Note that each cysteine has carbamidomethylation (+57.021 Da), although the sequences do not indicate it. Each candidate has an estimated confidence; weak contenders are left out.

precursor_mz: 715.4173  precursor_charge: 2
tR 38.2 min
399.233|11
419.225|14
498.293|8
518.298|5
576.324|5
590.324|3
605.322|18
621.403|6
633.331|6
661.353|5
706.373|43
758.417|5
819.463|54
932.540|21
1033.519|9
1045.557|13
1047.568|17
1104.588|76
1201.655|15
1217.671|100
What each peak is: 419.225 y4, 498.293 b5, 518.298 y5, 605.322 y6, 706.373 y7, 819.463 y8, 932.540 y9, 1047.568 y10, 1104.588 y11, 1217.671 y12
Proposed peptide: LVLGDIITSVNGTK
Reliability: 0.99
PTMs: none
Monoisotopic mass: 1428.8188 Da
Explained intensity: 82%
Backbone bonds with an ion: 9 of 13
Protein match: Protease Do-like 1, chloroplastic (DEGP1, O22609)
Organism: Arabidopsis thaliana
Measured neutral mass: 1428.820 Da
Stretches of unproven order: L1-V2, N11-K14

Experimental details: The sample analysed here came from Arabidopsis thaliana. Conditions of this sample: material: rosette leaf, StrepTactin affinity eluate. Digestion enzyme: trypsin. Acquisition instrument: Q Exactive.